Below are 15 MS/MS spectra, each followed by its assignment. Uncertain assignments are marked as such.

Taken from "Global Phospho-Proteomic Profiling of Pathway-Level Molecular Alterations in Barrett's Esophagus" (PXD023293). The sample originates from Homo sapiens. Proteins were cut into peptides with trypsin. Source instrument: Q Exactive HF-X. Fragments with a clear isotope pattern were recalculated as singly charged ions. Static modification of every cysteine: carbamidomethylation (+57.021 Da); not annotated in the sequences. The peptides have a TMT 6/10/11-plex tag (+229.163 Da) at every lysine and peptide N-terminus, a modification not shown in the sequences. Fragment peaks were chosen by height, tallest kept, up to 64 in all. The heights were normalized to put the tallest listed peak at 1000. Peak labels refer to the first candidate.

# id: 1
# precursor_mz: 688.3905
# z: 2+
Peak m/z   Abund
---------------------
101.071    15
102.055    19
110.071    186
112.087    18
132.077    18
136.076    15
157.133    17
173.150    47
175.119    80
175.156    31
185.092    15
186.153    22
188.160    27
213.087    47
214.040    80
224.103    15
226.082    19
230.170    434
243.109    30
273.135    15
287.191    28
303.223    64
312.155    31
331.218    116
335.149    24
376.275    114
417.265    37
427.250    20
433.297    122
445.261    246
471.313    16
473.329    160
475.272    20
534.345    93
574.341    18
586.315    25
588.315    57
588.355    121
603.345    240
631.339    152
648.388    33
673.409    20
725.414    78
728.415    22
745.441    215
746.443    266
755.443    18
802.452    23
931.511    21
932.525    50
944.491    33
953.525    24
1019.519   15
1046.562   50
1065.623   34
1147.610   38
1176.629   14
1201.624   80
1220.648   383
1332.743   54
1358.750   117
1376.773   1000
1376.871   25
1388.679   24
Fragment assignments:
- 230.170: cleaved tag
- 303.223: a1
- 331.218: b1
- 376.275: y1
- 417.265: a2
- 427.250: b2-H2O
- 433.297: y2
- 445.261: b2
- 534.345: y3
- 603.345: a3
- 631.339: b3
- 648.388: y4
- 728.415: y5-NH3
- 745.441: y5
- 931.511: y6
Best match: TNWPNTGK [0.99]
Modifications: only the fixed ones; Matched intensity: 35%; Source protein: RAD50-interacting protein 1 (RINT1, Q6NUQ1); Residues: 785-792

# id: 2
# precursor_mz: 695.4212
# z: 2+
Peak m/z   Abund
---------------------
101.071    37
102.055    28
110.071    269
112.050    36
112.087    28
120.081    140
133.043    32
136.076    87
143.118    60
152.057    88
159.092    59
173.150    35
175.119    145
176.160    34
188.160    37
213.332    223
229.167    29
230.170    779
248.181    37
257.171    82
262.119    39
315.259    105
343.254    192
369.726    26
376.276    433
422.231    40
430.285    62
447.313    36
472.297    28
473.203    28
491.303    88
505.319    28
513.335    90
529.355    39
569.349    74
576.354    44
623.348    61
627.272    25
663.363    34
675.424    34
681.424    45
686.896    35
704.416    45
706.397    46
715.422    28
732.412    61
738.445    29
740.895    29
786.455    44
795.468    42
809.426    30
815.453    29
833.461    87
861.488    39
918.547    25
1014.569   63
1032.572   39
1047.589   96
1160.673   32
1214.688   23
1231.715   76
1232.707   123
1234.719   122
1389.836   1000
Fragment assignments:
- 101.071: immonium Q
- 102.055: immonium E
- 230.170: cleaved tag
- 315.259: a1
- 343.254: b1
- 376.276: y1
- 430.285: y2-NH3
- 447.313: y2
- 472.297: b2
- 576.354: y3
- 704.416: y4
- 918.547: y6
- 1014.569: b7
- 1047.589: y7
- 1389.836: precursor
Best match: LETLQEAK [0.98]
Modifications: only the fixed ones; Matched intensity: 50%; Source protein: Protein Shroom3 (SHROOM3, Q8TF72); Residues: 1794-1801

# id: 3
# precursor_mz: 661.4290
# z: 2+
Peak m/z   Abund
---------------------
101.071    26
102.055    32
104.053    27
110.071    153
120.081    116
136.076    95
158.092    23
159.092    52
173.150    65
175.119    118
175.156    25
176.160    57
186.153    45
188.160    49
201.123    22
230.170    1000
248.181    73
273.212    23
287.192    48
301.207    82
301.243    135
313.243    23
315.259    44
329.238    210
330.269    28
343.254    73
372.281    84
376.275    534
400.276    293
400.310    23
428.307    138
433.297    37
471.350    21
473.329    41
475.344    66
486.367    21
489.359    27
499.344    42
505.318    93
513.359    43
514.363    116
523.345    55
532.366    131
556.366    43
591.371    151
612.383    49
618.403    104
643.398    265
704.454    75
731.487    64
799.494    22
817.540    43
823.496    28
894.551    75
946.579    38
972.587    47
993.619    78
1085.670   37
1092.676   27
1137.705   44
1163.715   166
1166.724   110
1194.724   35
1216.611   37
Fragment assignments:
- 102.055: immonium E
- 136.076: immonium Y
- 230.170: cleaved tag
- 301.243: a1
- 329.238: b1
- 376.275: y1
- 400.310: a2
- 428.307: b2
- 505.318: y2
- 591.371: b3
- 618.403: y3
- 704.454: b4
- 731.487: y4
- 817.540: b5
- 894.551: y5
- 946.579: b6
- 993.619: y6
Best match: VVYILEK [0.99]
Modifications: only the fixed ones; Matched intensity: 49%; Source protein: DIS3-like exonuclease 2 (DIS3L2, Q8IYB7); Residues: 235-241

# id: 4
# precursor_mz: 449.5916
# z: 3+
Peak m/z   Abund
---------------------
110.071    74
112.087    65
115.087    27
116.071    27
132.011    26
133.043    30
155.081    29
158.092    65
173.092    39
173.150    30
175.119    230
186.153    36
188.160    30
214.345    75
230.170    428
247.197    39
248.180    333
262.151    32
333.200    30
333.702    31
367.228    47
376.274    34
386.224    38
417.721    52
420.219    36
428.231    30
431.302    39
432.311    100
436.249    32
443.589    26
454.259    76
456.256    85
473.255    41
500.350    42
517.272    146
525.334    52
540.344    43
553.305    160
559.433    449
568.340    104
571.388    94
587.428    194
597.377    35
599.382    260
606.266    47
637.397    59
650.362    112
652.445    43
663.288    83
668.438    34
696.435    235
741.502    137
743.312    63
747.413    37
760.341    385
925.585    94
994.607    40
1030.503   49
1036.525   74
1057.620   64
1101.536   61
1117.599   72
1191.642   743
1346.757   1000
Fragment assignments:
- 112.087: immonium R-NH3
- 133.043: immonium C(cam)
- 158.092: y1-NH3
- 175.119: y1
- 230.170: cleaved tag
- 262.151: y2
- 443.589: precursor-H2O(3+)
- 559.433: a1
- 587.428: b1
- 606.266: y5
- 663.288: y6
- 741.502: b3
- 743.312: y7-NH3
- 760.341: y7
- 925.585: b5
- 1346.757: precursor
Best match: KPGPSCSR [0.99]
Modifications: only the fixed ones; Matched intensity: 45%; Source protein: Arf-GAP with coiled-coil, ANK repeat and PH domain-containing protein 1 (ACAP1, Q15027); Residues: 496-503

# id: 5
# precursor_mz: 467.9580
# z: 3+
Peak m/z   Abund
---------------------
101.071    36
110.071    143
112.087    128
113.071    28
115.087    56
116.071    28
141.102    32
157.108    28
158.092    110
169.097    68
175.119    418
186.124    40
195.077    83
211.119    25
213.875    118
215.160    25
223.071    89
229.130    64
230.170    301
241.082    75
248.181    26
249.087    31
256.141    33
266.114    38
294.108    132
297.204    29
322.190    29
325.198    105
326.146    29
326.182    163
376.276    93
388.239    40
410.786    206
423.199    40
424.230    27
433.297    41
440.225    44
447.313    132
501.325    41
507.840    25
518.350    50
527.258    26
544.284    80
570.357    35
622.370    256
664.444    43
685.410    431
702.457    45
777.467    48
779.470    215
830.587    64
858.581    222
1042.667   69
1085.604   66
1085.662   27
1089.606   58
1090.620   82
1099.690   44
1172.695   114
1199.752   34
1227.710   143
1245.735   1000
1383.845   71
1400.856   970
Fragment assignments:
- 101.071: immonium Q
- 112.087: immonium R-NH3
- 157.108: y1-H2O
- 158.092: y1-NH3
- 175.119: y1
- 230.170: cleaved tag
- 388.239: b2
- 501.325: b3
- 527.258: y5-NH3
- 544.284: y5
- 830.587: a4
- 858.581: b4
- 1042.667: b6
- 1085.662: y8
- 1099.690: b7
Best match: SAIKPSGQR [0.90]
Modifications: only the fixed ones; Matched intensity: 22%; Source protein: SH3 domain-binding protein 4 (SH3BP4, Q9P0V3); Residues: 615-623

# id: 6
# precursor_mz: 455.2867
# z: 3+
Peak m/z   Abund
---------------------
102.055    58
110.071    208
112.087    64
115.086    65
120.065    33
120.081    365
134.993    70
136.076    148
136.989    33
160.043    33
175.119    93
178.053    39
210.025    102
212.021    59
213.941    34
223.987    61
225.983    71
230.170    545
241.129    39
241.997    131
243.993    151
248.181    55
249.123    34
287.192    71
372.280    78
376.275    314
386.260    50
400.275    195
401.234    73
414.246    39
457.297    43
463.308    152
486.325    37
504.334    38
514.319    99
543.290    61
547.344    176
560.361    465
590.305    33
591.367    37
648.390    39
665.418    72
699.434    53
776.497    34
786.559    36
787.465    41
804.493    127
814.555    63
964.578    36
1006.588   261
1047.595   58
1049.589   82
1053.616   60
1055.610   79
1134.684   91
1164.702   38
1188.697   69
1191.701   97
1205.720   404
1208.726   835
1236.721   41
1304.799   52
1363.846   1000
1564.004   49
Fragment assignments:
- 112.087: immonium R-NH3
- 120.081: immonium F
- 230.170: cleaved tag
- 287.192: b1
- 372.280: a2
- 376.275: y1
- 400.275: b2
- 463.308: y2
- 547.344: b3
- 560.361: y3
- 648.390: b4
- 699.434: y4-NH3
- 776.497: a5
- 787.465: b5-NH3
- 804.493: b5
- 964.578: y6
- 1363.846: precursor
Best match: GIFTRPSK [0.99]
Modifications: only the fixed ones; Matched intensity: 46%

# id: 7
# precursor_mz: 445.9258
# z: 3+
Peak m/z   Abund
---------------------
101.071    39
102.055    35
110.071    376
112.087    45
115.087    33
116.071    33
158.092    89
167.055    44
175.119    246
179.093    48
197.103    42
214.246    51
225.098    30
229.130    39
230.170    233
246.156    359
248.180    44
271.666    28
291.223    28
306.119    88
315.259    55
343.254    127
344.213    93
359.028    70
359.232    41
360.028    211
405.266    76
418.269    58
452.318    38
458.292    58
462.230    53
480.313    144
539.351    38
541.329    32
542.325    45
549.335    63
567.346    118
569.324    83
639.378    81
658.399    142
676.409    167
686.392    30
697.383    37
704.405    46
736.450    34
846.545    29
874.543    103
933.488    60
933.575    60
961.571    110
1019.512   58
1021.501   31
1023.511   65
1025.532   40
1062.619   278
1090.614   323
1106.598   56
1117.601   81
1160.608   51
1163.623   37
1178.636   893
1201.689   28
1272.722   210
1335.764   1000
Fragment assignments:
- 102.055: immonium E
- 112.087: immonium R-NH3
- 158.092: y1-NH3
- 175.119: y1
- 229.130: y2-NH3
- 230.170: cleaved tag
- 246.156: y2
- 462.230: y4
- 846.545: a4
- 874.543: b4
- 933.575: a5
- 961.571: b5
- 1062.619: a6
- 1090.614: b6
- 1335.764: precursor
Best match: GKTESEAR [0.95]
Modifications: only the fixed ones; Matched intensity: 41%; Source protein: Small ribosomal subunit protein mS34 (MRPS34, P82930); Residues: 122-129

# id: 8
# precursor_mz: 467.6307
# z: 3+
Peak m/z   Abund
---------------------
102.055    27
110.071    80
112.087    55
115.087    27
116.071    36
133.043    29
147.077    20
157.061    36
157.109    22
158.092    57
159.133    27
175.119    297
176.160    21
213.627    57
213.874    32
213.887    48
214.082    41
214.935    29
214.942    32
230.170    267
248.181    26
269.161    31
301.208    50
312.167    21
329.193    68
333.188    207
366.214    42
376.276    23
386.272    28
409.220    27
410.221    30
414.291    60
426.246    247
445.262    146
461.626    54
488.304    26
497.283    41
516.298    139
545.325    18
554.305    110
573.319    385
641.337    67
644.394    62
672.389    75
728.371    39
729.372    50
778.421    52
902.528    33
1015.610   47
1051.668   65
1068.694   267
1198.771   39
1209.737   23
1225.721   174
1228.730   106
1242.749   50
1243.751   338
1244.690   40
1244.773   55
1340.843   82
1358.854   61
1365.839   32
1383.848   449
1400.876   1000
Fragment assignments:
- 112.087: immonium R-NH3
- 157.109: y1-H2O
- 158.092: y1-NH3
- 175.119: y1
- 230.170: cleaved tag
- 269.161: y5(3+)
- 333.188: y3
- 386.272: b1
- 461.626: precursor-H2O(3+)
- 902.528: y6
- 1015.610: y7
- 1051.668: b5-NH3
- 1068.694: b5
- 1209.737: b7-NH3
- 1400.876: precursor
Best match: RIPKDSAR [0.90]
Modifications: only the fixed ones; Matched intensity: 39%; Source protein: Twinfilin-1 (TWF1, Q12792); Residues: 228-235

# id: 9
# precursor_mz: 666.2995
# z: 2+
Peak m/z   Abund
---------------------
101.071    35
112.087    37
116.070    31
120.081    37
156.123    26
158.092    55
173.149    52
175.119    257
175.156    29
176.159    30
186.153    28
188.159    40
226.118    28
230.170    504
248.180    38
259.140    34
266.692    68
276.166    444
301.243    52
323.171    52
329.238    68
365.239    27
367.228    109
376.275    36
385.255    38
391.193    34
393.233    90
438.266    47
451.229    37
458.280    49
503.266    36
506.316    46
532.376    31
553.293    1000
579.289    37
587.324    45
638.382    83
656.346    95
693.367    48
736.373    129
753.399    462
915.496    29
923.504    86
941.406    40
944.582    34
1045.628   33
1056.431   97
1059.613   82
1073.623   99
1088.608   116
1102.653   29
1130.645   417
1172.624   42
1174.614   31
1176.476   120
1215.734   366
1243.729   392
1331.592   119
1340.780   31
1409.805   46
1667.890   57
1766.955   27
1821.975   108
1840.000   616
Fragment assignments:
- 112.087: immonium R-NH3
- 158.092: y1-NH3
- 175.119: y1
- 230.170: cleaved tag
- 259.140: y2-NH3
- 276.166: y2
- 365.239: a1
- 391.193: y3
- 393.233: b1
- 506.316: b2
- 941.406: b5
- 1056.431: b6
- 1331.592: precursor
Best match: YLCCDDTR [0.95]
Modifications: only the fixed ones; Matched intensity: 24%; Source protein: Amyloid beta A4 precursor protein-binding family B member 1-interacting protein (APBB1IP, Q7Z5R6); Residues: 398-405

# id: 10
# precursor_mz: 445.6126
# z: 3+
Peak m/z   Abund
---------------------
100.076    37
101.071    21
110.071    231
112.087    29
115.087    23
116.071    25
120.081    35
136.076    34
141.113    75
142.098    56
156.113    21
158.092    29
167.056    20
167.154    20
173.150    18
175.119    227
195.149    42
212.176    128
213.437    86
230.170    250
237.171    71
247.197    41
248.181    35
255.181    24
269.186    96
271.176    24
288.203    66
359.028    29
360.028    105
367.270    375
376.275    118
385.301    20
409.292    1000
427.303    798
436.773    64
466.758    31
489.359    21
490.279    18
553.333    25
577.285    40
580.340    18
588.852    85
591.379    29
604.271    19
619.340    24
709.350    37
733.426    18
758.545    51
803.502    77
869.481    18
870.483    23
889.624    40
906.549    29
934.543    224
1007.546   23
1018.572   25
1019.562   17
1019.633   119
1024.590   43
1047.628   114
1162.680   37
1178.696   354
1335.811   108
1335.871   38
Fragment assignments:
- 112.087: immonium R-NH3
- 158.092: y1-NH3
- 175.119: y1
- 230.170: cleaved tag
- 271.176: y2-NH3
- 288.203: y2
- 577.285: b3
- 758.545: y4
- 906.549: a4
- 934.543: b4
- 1019.633: a5
- 1047.628: b5
Best match: TMDKIIR [0.60]

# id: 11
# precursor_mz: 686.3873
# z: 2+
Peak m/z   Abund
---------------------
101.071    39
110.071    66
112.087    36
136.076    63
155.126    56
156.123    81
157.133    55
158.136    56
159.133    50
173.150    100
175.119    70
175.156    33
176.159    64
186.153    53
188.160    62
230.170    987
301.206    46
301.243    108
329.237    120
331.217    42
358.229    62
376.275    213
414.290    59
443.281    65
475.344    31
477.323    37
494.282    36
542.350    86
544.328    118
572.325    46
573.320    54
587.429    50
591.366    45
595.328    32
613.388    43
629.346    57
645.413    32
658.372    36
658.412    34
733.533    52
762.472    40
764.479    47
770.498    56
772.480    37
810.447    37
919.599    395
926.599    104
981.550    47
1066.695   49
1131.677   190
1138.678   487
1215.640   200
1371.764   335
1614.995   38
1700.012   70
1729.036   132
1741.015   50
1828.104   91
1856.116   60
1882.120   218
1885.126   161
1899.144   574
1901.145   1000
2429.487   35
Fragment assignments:
- 136.076: immonium Y
- 230.170: cleaved tag
- 331.217: b1
- 376.275: y1
- 477.323: y2
- 494.282: b2
- 591.366: y3
- 595.328: b3
- 1371.764: precursor
Best match: TYTWNTK [0.90]
Modifications: only the fixed ones; Matched intensity: 23%; Source protein: Pre-mRNA-processing factor 40 homolog A (PRPF40A, O75400); Residues: 387-393

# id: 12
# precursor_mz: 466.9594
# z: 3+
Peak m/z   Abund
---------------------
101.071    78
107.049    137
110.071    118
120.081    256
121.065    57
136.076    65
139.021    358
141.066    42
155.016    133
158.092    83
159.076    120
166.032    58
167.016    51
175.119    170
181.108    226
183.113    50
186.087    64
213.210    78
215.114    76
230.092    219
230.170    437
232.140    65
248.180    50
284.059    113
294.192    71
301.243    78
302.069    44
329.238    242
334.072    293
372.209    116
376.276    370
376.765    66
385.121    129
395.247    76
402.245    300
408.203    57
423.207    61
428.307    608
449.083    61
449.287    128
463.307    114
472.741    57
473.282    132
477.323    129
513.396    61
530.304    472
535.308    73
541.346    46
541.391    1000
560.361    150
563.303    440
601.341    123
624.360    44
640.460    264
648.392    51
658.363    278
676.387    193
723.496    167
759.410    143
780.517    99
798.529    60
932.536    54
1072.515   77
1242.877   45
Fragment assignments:
- 141.066: internal TG-H2O
- 158.092: y1-NH3
- 159.076: internal TG
- 175.119: y1
- 186.087: internal GAG
- 215.114: y2-NH3
- 230.170: cleaved tag
- 232.140: y2
- 301.243: a1
- 329.238: b1
- 402.245: y4
- 428.307: b2
- 473.282: y5
- 513.396: a3
- 530.304: y6
- 541.391: b3
- 601.341: y7
- 640.460: b4
- 658.363: y8
- 723.496: b5-H2O
- 759.410: y9
- 780.517: b6-H2O
- 798.529: b6
Best match: VVLVTGAGAGLGR [0.99]
Modifications: only the fixed ones; Matched intensity: 50%; Source protein: Peroxisomal multifunctional enzyme type 2 (HSD17B4, P51659); Residues: 11-23

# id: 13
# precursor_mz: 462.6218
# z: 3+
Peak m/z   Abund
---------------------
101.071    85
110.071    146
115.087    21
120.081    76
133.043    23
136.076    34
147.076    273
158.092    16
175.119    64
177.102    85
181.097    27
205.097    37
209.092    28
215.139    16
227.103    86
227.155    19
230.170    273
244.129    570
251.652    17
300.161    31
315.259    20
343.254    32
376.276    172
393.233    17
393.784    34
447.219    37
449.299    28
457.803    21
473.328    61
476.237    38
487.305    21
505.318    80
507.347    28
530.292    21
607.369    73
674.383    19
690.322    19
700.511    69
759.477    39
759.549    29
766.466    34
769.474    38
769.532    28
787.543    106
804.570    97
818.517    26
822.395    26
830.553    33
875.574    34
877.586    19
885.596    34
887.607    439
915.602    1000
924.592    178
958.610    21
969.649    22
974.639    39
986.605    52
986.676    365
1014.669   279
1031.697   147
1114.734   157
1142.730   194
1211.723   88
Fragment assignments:
- 101.071: immonium Q
- 147.076: y1
- 227.103: y2-NH3
- 230.170: cleaved tag
- 244.129: y2
- 315.259: a1
- 343.254: b1
- 449.299: b4-H2O(2+)
- 700.511: b2
- 759.549: a3
- 769.532: b3-H2O
- 787.543: b3
- 887.607: a4
- 915.602: b4
- 986.676: a5
- 1014.669: b5
- 1114.734: a6
- 1142.730: b6
Best match: LKSQVQPQ [0.99]
Modifications: only the fixed ones; Matched intensity: 65%; Source protein: Lambda-crystallin homolog (CRYL1, Q9Y2S2); Residues: 312-319

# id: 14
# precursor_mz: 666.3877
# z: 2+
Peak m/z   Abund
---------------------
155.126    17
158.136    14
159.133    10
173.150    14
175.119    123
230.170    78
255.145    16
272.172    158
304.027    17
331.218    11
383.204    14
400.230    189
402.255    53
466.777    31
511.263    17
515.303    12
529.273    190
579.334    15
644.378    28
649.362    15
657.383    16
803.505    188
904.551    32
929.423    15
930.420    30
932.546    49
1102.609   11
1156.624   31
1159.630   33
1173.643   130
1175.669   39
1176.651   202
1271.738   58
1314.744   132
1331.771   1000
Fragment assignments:
- 175.119: y1
- 230.170: cleaved tag
- 331.218: b1
- 383.204: y3-NH3
- 400.230: y3
- 466.777: b4(2+)
- 511.263: y4-H2O
- 515.303: b5(2+)
- 529.273: y4
- 579.334: b6(2+)
- 657.383: precursor-H2O(2+)
- 803.505: b3
- 904.551: a4
- 932.546: b4
- 1331.771: precursor
Best match: TKDEPQR [0.99]
Modifications: only the fixed ones; Matched intensity: 66%; Source protein: CD9 antigen (CD9, P21926); Residues: 134-140

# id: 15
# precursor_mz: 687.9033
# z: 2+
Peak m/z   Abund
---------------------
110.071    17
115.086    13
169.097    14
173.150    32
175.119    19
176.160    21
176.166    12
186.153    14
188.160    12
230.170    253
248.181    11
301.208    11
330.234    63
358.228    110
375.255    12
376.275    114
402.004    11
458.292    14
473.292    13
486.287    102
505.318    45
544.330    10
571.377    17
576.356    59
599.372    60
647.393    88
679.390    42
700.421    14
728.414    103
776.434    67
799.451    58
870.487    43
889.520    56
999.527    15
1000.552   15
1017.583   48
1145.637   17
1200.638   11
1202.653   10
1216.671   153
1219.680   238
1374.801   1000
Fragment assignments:
- 230.170: cleaved tag
- 330.234: a1
- 358.228: b1
- 376.275: y1
- 458.292: a2
- 486.287: b2
- 505.318: y2
- 571.377: a3
- 576.356: y3
- 599.372: b3
- 647.393: y4
- 679.390: precursor-NH3(2+)
- 700.421: a4
- 728.414: b4
- 776.434: y5
- 799.451: b5
- 870.487: b6
- 889.520: y6
- 999.527: b7
- 1000.552: y7-NH3
- 1017.583: y7
- 1374.801: precursor
Best match: QQLEAAEK [0.99]
Modifications: only the fixed ones; Matched intensity: 79%; Source protein: CAP-Gly domain-containing linker protein 1 (CLIP1, P30622); Residues: 795-802